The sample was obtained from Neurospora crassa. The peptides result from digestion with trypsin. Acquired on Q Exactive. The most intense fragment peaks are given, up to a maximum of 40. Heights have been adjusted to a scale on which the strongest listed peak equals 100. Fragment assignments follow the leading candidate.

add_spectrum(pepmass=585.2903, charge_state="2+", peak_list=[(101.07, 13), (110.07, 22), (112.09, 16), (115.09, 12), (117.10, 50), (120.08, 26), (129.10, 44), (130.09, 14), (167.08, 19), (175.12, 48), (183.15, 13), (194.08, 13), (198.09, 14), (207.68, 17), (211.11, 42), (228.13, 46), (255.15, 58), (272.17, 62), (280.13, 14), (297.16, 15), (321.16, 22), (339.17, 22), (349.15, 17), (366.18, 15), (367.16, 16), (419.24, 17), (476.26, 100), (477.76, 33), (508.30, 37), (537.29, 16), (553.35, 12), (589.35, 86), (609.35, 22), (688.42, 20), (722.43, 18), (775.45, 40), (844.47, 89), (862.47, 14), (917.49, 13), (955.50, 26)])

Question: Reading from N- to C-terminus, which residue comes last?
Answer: R, that is, arginine.

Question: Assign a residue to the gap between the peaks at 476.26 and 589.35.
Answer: Here the gap is 113.09, a match for leucine or isoleucine (L/I) with its residue mass of 113.08.

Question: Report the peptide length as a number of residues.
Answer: Residue count: 10.

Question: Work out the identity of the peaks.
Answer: 175.12 y1 | 272.17 y2 | 419.24 y3 | 476.26 y4 | 589.35 y5 | 688.42 y6 | 775.45 y7 | 228.13 b2 | 255.15 y2-NH3 | 844.47 y8-H3PO4 | 211.11 b2-NH3 | 297.16 b3-H3PO4 | 101.07 imm(Q) | 112.09 imm(R-NH3) | 120.08 imm(F)

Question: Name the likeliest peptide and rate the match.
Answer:
1. VQS[Phospho]SVLGFPR (prob. 98%)

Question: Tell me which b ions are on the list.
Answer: b2.

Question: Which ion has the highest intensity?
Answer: mz=476.26; ion=y4; description=the last 4 residues (GFPR), charge 1+